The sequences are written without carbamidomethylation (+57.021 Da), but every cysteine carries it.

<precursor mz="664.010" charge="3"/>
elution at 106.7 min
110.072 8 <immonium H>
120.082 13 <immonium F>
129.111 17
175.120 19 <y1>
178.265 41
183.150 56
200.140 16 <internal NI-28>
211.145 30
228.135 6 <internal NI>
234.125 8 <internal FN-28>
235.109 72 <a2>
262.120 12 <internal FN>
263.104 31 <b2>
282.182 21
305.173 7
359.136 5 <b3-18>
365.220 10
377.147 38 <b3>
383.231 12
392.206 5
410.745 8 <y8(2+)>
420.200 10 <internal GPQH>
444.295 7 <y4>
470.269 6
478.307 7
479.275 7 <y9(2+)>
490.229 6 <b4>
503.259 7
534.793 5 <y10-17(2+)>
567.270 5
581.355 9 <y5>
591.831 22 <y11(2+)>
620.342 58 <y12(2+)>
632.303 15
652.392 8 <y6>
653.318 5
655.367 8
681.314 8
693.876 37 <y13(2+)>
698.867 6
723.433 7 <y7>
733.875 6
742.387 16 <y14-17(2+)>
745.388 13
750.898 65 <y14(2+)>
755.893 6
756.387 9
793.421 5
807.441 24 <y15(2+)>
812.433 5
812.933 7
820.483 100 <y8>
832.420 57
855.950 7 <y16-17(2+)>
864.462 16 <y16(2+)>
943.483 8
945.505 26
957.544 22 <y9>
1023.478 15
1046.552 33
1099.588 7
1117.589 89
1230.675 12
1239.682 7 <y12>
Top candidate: N[+0.9840]FNINFGPQHPAAHGVLR (good)
Mods: deamidation on N1 | Chemical formula: C90H132N28O24 | Explained intensity: 54% | Cleavages seen: 13 of 17 | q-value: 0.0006 | Protein match: NADH-quinone oxidoreductase subunit D 1 (nuoD1, Q2K9T1) | Species: Rhizobium etli | Measured neutral mass: 1989.008 Da

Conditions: Organism(s): Rhizobium etli CFN 42. Sample conditions: strain: CFN42; material: bacteroids from root nodules; setting: symbiosis with Phaseolus vulgaris; time: 18 days post-inoculation. Proteolysis: trypsin. Instrument = LTQ; fragmentation = HCD.